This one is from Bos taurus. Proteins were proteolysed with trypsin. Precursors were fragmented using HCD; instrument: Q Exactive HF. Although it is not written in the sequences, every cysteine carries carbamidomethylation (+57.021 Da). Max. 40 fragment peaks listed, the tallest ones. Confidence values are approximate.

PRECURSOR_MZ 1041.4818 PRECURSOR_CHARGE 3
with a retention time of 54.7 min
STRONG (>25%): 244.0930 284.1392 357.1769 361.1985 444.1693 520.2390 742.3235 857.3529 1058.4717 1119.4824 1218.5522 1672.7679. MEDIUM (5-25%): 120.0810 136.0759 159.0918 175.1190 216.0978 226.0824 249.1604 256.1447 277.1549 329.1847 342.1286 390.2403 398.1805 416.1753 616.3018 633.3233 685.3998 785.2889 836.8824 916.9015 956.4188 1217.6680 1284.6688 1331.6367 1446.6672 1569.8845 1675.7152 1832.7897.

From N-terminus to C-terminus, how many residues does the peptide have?
Peptide length = 24 residues.

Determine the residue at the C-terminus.
Arginine (R)

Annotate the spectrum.
120.08  immonium F
136.08  immonium Y
159.09  immonium W
175.12  y1
216.10  a2
226.08  b2-H2O
244.09  b2
249.16  internal-IY-CO
256.14  internal-PW-CO
277.15  internal-IY
284.14  internal-PW
329.18  a3
342.13  internal-PED
357.18  b3
361.20  y2
390.24  internal-IYI
398.18  internal-NPW
444.17  internal-PWC
520.24  b4
616.30  b5-NH3
633.32  b5
742.32  y5
785.29  internal-PWCPED
836.88  y13²⁺
857.35  y6
916.90  y14²⁺
956.42  y7
1058.47  y16²⁺
1119.48  y8
1218.55  y9
1331.64  y10
1446.67  y11
1672.77  y13
1832.79  y14

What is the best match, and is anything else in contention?
NEIYILFNPWCPEDIVYVDHEDWR
Conf.: high, 99%

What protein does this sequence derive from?
Protein-glutamine gamma-glutamyltransferase K (TGM1, F1MBB7), residues 272 to 295.

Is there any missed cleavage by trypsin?
Zero.

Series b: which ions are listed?
b2, b3, b4 and b5.

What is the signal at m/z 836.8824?
That peak, m/z 836.8824, is y13²⁺: the last 13 residues (PEDIVYVDHEDWR), charge 2+.